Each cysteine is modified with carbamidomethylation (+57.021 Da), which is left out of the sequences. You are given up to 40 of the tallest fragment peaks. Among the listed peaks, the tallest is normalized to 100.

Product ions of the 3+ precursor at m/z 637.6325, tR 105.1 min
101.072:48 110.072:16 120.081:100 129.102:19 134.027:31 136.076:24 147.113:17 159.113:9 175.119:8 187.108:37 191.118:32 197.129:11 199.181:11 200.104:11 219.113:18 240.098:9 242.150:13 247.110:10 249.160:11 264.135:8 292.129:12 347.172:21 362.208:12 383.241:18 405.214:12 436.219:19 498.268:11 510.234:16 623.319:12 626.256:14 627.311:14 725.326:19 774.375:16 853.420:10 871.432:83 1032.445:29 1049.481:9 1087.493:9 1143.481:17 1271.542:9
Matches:
1) FAQYLQQ(deam)CPFEDHVK, probability 85%
2) FAQYLQ(deam)QCPFEDHVK, probability 15%
Elemental formula: C87H123N21O26S | Explained intensity: 76% | Bonds covered: 10 of 14 | Source protein: Albumin (ALB, P02768) | Location: 51-65 | Organism: Homo sapiens | Residues the ladder does not order: F1-A2, Q6-C8, H13-V14
Marked peaks under the best match: 101.072 = immonium Q, 110.072 = immonium H, 120.081 = immonium F, 129.102 = y1-H2O, 136.076 = immonium Y, 147.113 = y1, 191.118 = a2, 200.104 = AQ internal, 219.113 = b2, 242.150 = LQ internal, 264.135 = QY-CO internal, 292.129 = QY internal, 347.172 = b3, 383.241 = y3, 405.214 = QYL internal, 436.219 = y7++, 498.268 = y4, 510.234 = b4, 623.319 = b5, 626.256 = PFEDH internal, 627.311 = y5, 725.326 = PFEDHV internal, 774.375 = y6, 853.420 = y7-H2O, 871.432 = y7, 1143.481 = y9-NH3, 1271.542 = y10-NH3

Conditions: Sampled organism(s): Homo sapiens. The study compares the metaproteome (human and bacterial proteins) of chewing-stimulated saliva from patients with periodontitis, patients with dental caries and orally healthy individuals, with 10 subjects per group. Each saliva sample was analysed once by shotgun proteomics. Sample details: material: stimulated saliva; extract: LysC and trypsin digest; method: nano-LC C18 reversed phase, Q Exactive HF, top12 DDA HCD. Fragmentation by HCD.